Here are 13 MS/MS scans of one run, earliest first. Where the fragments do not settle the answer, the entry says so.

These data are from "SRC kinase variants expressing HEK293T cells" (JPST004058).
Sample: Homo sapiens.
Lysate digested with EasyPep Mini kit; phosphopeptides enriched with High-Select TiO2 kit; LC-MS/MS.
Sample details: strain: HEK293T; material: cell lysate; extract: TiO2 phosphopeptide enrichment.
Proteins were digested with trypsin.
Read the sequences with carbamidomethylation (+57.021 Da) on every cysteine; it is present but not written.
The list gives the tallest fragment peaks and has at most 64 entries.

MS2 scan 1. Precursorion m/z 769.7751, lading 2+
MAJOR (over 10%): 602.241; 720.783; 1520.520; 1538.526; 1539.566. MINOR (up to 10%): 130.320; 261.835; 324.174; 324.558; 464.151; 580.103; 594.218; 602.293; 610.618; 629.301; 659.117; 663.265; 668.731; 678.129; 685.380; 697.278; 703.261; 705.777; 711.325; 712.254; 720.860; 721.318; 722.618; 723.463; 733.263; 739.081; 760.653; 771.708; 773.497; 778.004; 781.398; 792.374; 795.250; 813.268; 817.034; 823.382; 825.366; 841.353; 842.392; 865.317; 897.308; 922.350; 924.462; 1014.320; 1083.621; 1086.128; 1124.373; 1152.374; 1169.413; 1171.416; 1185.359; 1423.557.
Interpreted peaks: no ion series assigned
Proposed peptide: unassigned

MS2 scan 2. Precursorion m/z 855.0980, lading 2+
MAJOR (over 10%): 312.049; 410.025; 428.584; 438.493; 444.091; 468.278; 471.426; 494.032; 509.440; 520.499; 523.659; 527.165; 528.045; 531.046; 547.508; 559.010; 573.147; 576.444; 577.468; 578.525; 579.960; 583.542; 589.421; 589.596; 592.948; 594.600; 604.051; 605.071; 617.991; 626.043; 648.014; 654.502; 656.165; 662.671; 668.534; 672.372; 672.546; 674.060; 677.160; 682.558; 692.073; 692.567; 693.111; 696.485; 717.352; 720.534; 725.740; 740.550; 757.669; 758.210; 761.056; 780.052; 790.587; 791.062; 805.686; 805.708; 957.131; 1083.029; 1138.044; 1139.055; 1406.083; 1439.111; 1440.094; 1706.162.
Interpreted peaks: no ion series assigned
Proposed peptide: no peptide assigned

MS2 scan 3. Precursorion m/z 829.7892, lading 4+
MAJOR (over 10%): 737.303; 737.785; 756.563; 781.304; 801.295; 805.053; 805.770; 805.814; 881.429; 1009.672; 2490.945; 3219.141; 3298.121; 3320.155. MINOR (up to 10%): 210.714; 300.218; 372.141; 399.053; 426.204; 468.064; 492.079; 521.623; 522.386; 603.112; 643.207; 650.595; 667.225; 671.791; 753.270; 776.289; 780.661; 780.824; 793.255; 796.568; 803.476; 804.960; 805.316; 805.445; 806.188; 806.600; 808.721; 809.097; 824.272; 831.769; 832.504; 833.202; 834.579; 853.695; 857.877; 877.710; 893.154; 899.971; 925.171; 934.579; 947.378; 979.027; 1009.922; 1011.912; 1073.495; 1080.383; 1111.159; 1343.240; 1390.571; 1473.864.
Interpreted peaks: no ion series assigned
Proposed peptide: no peptide assigned

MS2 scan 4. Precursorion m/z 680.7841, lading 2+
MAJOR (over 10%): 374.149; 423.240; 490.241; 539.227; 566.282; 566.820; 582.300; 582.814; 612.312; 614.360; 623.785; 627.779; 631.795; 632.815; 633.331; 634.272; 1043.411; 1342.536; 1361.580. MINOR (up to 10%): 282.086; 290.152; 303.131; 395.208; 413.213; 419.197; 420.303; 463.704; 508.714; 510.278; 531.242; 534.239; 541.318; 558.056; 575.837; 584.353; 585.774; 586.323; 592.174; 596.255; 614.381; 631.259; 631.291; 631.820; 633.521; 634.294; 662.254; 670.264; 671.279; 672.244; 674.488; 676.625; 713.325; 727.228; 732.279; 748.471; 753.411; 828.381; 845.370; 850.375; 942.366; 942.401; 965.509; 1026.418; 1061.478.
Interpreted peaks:
- a3, 290.152
- b4, 419.197
- parent-H3PO4²⁺, 631.795
- y9, 942.366
- y10, 1043.411
Proposed peptide: GM[+15.9949]LTSSGGQS[+79.9663]PSR
Certainty: 0.25
Could also be: GM[+15.9949]LTS[+79.9663]SGGQSPSR (confidence 0.10); GM[+15.9949]LTSSGGQSPS[+79.9663]R (confidence 0.10); GM[+15.9949]LTSS[+79.9663]GGQSPSR (confidence 0.10); anything else (confidence 0.45)
The fragments leave the site open.

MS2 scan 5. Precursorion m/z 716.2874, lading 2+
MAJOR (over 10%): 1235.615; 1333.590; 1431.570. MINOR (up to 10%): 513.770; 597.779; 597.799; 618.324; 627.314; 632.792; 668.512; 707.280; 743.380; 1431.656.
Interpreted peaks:
- y9²⁺, 513.770
- y11²⁺, 632.792
- parent-H2O²⁺, 707.280
- y6, 743.380
- parent, 1431.570
Proposed peptide: S[+79.9663]AS[+79.9663]PSVGEERPR
Certainty: 0.90
Bonds covered: 3 of 11
Species: Homo sapiens
Order taken from the database: A2-S3, P4-V6, G7-R12

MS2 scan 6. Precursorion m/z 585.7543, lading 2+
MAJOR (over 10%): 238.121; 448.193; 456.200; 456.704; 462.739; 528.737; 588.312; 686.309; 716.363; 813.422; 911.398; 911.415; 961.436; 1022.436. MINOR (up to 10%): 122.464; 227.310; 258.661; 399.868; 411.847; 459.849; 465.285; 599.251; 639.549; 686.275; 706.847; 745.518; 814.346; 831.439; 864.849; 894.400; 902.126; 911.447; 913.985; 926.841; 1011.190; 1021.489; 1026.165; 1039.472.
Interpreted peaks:
- y8²⁺, 456.200
- y6-H3PO4, 588.312
- y5, 599.251
- y6, 686.275
- y7-H3PO4, 716.363
- y8-H3PO4, 813.422
- y7, 814.346
- y8, 911.398
- y9-NH3, 1022.436
- y9, 1039.472
Proposed peptide: MQPQSSGS[+79.9663]LR
Certainty: 0.55
Could also be: MQPQSS[+79.9663]GSLR (confidence 0.40)
The fragments leave the site open.
Species: Homo sapiens

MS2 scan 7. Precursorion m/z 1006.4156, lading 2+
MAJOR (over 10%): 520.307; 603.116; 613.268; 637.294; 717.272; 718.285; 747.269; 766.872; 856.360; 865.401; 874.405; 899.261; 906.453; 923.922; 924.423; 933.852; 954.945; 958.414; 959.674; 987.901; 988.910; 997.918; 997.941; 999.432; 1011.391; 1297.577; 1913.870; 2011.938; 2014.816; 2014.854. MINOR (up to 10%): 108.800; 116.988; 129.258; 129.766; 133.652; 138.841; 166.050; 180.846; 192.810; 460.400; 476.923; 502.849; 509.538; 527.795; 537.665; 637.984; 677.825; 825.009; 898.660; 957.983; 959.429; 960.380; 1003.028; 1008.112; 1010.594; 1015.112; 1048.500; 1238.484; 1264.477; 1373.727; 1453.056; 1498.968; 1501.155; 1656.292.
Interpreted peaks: no ion series assigned
Proposed peptide: no confident match

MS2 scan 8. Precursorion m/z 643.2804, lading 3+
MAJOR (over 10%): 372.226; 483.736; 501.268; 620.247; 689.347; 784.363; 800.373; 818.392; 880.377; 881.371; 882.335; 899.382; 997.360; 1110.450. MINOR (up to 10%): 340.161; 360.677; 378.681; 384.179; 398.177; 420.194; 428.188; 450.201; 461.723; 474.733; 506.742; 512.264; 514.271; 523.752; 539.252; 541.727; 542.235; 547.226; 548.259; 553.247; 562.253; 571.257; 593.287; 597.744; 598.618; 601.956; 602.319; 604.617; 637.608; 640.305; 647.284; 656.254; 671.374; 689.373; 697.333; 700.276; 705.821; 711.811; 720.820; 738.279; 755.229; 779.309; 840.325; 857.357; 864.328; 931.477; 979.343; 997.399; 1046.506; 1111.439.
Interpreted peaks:
- y3, 372.226
- b9-H3PO4²⁺, 450.201
- y4, 501.268
- b10-H3PO4²⁺, 506.742
- y9²⁺, 523.752
- b11-H3PO4²⁺, 571.257
- y5, 602.319
- b11²⁺, 620.247
- parent-NH3³⁺, 637.608
- b6-H3PO4, 640.305
- y6, 689.347
- b7-H3PO4, 697.333
- b6, 738.279
- b8-H3PO4, 784.363
- y7-H2O, 800.373
- y7, 818.392
- b8-H2O, 864.328
- b8, 882.335
- b9-H3PO4, 899.382
- y8, 931.477
- b9-H2O, 979.343
- b9, 997.360
- y9, 1046.506
- b10, 1110.450
Proposed peptide: SRPT[+79.9663]SEGSDIESTEPQK
Certainty: 0.40
Could also be: SRPTS[+79.9663]EGSDIESTEPQK (confidence 0.40); S[+79.9663]RPTSEGSDIESTEPQK (confidence 0.20)
The fragments leave the site open.
Species: Homo sapiens

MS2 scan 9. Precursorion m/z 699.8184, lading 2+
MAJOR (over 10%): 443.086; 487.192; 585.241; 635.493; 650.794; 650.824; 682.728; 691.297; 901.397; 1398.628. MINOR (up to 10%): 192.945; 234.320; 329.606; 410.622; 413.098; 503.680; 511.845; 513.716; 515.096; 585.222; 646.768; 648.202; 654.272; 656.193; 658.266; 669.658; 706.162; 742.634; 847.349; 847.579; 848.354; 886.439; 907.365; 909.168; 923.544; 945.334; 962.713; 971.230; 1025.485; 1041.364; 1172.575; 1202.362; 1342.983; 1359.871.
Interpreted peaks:
- y4, 585.241
- parent-H3PO4²⁺, 650.824
- parent-NH3²⁺, 691.297
- b7, 901.397
- parent, 1398.628
Proposed peptide: LMKDYYSS[+79.9663]RR
Certainty: 0.15
Could also be: LMKDYYS[+79.9663]SRR (confidence 0.10); LMKDY[+79.9663]YSSRR (confidence 0.05); anything else (confidence 0.70)
The fragments leave the site open.

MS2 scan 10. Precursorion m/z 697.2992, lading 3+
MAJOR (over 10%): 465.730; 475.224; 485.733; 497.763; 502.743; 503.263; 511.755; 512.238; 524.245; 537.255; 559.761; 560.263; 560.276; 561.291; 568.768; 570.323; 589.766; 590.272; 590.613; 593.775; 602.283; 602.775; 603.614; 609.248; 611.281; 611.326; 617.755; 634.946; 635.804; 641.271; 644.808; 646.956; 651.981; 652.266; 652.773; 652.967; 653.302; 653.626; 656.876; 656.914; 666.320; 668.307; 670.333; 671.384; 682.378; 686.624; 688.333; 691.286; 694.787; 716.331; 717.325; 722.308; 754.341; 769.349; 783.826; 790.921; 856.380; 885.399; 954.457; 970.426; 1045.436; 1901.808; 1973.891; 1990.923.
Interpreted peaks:
- y4, 524.245
- b12-H3PO4²⁺, 568.768
- y6-H3PO4, 570.323
- b12-NH3²⁺, 609.248
- y5, 611.281
- b12²⁺, 617.755
- b13-H2O²⁺, 652.266
- b13-H2O²⁺ M+1, 652.773
- y6, 668.307
- y7, 769.349
- b16²⁺, 783.826
- y8, 856.380
- y9, 970.426
- y18, 1901.808
Proposed peptide: STPSHGS[+79.9663]VSSLNSTGSLS[+79.9663]PK
Certainty: 0.20
Could also be: STPSHGSVS[+79.9663]SLNSTGSLS[+79.9663]PK (confidence 0.20); S[+79.9663]TPSHGSVSSLNSTGSLS[+79.9663]PK (confidence 0.20); ST[+79.9663]PSHGSVSSLNSTGSLS[+79.9663]PK (confidence 0.10); anything else (confidence 0.30)
The fragments leave the site open.

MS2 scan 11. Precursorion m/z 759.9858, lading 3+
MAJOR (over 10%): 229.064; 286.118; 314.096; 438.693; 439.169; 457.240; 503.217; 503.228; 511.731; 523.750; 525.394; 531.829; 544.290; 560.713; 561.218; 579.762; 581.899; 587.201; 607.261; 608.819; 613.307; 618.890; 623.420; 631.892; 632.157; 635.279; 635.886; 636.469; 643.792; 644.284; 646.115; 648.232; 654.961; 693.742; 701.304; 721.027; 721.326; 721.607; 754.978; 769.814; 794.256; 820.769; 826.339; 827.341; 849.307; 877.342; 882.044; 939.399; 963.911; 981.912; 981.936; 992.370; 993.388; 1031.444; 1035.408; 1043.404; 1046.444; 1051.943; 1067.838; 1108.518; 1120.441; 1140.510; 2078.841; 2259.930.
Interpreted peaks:
- y7²⁺, 439.169
- y9-H3PO4²⁺, 511.731
- y9²⁺, 560.713
- y9²⁺ M+1, 561.218
- b10²⁺, 579.762
- b11-NH3²⁺, 635.279
- b11²⁺, 643.792
- b12²⁺, 701.304
- y7, 877.342
- y8, 992.370
- b18-H2O²⁺, 1043.404
- y9, 1120.441
- b10-H2O, 1140.510
Proposed peptide: SLSEIHS[+79.9663]PNIQDSS[+79.9663]FDSVR
Certainty: 0.15
Could also be: SLSEIHS[+79.9663]PNIQDSSFDS[+79.9663]VR (confidence 0.15); S[+79.9663]LSEIHSPNIQDSS[+79.9663]FDSVR (confidence 0.10); S[+79.9663]LSEIHSPNIQDSSFDS[+79.9663]VR (confidence 0.10); anything else (confidence 0.50)
The fragments leave the site open.

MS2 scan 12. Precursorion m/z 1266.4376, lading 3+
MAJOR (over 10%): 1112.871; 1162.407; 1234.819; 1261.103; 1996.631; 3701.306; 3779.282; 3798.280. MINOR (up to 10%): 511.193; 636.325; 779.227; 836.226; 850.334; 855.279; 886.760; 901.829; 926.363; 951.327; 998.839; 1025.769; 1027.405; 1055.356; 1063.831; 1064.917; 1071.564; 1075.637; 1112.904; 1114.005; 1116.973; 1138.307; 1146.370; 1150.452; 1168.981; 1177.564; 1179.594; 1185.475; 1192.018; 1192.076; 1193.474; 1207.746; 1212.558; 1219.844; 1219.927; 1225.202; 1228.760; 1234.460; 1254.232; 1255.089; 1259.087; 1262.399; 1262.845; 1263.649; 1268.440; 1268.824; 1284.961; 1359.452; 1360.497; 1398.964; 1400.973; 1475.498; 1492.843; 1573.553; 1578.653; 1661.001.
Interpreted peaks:
- b4, 511.193
- y14²⁺, 836.226
- y18²⁺, 1055.356
- y19²⁺, 1112.871
- y20²⁺, 1162.407
- y21²⁺, 1219.927
- b12, 1359.452
- y25²⁺, 1398.964
- b14, 1573.553
- y17, 1996.631
Proposed peptide: FSEM[+15.9949]MNNMGGDEDVDLPEVDGADDDS[+79.9663]QDS[+79.9663]DDEK
Certainty: 0.60
Could also be: FSEMMNNM[+15.9949]GGDEDVDLPEVDGADDDS[+79.9663]QDS[+79.9663]DDEK (confidence 0.15); FSEMM[+15.9949]NNMGGDEDVDLPEVDGADDDS[+79.9663]QDS[+79.9663]DDEK (confidence 0.15)
The fragments leave the site open.
Species: Homo sapiens

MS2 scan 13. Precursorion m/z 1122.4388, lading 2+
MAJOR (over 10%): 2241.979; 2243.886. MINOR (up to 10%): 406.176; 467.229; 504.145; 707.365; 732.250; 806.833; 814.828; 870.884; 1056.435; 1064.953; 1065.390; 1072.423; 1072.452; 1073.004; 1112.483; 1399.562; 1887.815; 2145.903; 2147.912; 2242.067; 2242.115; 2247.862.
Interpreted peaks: no ion series assigned
Proposed peptide: unknown